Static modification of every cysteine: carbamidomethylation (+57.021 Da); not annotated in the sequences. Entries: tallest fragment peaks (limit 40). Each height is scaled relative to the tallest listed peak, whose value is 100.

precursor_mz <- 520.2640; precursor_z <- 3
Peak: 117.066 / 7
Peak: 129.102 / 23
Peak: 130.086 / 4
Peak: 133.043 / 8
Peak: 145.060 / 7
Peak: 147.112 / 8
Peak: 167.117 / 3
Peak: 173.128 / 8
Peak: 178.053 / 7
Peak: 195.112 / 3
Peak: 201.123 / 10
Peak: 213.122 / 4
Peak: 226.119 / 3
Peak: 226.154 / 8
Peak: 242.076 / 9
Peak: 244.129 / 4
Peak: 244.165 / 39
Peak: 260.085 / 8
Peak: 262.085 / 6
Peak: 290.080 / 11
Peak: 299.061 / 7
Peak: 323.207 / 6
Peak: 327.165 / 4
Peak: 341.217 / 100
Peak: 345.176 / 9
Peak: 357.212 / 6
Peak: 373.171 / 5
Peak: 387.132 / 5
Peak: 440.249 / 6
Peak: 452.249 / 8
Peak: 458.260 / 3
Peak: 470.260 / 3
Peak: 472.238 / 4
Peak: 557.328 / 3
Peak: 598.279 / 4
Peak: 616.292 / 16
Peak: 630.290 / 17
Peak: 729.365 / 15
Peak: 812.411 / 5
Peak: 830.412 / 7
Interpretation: GSDIKDITVCEPPK
Certainty: 65%
Other candidates: GSDIKDLTVCEPPK, probability 30%
Measured neutral mass: 1557.770 Da
Ion assignments, assuming the first:
a2	117.066
y1-H2O	129.102
y1-NH3	130.086
immonium C(cam)	133.043
b2	145.060
y1	147.112
int PP-CO	167.117
int TV-CO	173.128
int PP	195.112
int TV	201.123
y2-H2O	226.154
b3-H2O	242.076
int KD	244.129
y2	244.165
b3	260.085
int CE-CO	262.085
int CE	290.080
y3-H2O	323.207
y3	341.217
a4	345.176
int DIK	357.212
b4	373.171
int CEP	387.132
y4-H2O	452.249
int KDIT	458.260
y4	470.260
int DIKD	472.238
b6-H2O	598.279
b6	616.292
y5	630.290
b8-H2O	812.411

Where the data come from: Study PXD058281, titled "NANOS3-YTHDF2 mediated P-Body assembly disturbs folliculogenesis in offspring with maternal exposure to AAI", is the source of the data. The sample was sourced from Mus musculus. Conditions of this sample: extract: DDX6 immunoprecipitation. The sample was digested using trypsin. The spectra come from Q Exactive HF, and fragmentation was by HCD.